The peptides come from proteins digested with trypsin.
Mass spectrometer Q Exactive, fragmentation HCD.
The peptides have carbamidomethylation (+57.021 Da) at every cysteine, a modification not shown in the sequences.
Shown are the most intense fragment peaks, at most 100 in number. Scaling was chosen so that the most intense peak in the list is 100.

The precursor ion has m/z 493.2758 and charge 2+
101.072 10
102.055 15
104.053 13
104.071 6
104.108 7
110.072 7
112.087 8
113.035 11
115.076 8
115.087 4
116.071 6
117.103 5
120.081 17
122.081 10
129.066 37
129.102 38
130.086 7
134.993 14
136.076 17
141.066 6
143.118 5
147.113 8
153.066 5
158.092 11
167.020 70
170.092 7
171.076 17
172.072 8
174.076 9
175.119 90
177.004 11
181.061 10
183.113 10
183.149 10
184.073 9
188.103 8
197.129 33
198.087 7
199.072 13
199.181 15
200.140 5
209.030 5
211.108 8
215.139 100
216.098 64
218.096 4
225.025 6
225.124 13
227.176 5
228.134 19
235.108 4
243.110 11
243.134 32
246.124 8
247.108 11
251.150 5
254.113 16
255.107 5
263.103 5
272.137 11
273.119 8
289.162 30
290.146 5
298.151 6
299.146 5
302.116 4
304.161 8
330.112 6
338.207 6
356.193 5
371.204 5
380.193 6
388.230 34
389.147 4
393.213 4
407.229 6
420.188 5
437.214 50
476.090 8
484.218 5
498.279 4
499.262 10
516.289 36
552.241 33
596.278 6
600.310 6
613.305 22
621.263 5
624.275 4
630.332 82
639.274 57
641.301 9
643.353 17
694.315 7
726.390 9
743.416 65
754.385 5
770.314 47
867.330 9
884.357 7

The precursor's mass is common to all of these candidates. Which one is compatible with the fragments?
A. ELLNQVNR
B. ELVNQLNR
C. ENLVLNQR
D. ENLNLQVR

Best fit: A
Matched b and y ion counts: 7 for A, 4 for B, 1 for C and 1 for D.

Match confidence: 99%
Peak identities: a2 215.139, y1 175.119, y5 630.332, y6 743.416, y4 516.289, y3 388.230, b2 243.134, y2 289.162, y5-NH3 613.305, a1 102.055, b2-H2O 225.124, y1-NH3 158.092, y2-NH3 272.137, imm. Q 101.072, y4-NH3 499.262, y6-NH3 726.390, imm. R-NH3 112.087, b3-H2O 338.207, internal-LNQ 356.193, y3-NH3 371.204, y4-H2O 498.279
Probably mixed in: TNMSDFDR [z=2] - b2 216.098, y2 290.146, y3 437.214, y4 552.241, y5 639.274, y6 770.314, y7 884.357